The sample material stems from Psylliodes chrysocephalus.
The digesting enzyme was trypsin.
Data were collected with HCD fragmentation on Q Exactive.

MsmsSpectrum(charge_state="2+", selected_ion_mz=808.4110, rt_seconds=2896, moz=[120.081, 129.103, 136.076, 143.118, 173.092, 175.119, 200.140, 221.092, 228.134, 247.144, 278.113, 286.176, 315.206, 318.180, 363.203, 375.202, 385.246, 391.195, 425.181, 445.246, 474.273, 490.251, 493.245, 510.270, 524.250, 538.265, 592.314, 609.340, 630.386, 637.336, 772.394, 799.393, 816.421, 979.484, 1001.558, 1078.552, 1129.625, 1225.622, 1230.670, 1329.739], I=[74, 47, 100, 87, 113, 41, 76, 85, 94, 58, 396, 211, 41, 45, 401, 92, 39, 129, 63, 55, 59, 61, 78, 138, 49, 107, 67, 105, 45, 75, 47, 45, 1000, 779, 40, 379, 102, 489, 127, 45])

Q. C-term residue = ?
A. It is arginine (R).

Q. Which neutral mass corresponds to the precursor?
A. 1614.807 Da, the result of (m/z minus 1.00728) times 2.

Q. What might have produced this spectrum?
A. YGGIFVYPATTSSPR - very strong

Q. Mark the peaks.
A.
175.119	y1
816.421	y8
979.484	y9
490.251	y9++
1078.552	y10
1225.622	y11
221.092	b2
278.113	b3
391.195	b4
538.265	b5
637.336	b6
363.203	a4
510.270	a5
609.340	a6
173.092	int AT
228.134	int GGI
247.144	int FV
318.180	int GIF
375.202	int GGIF
120.081	imm F
136.076	imm Y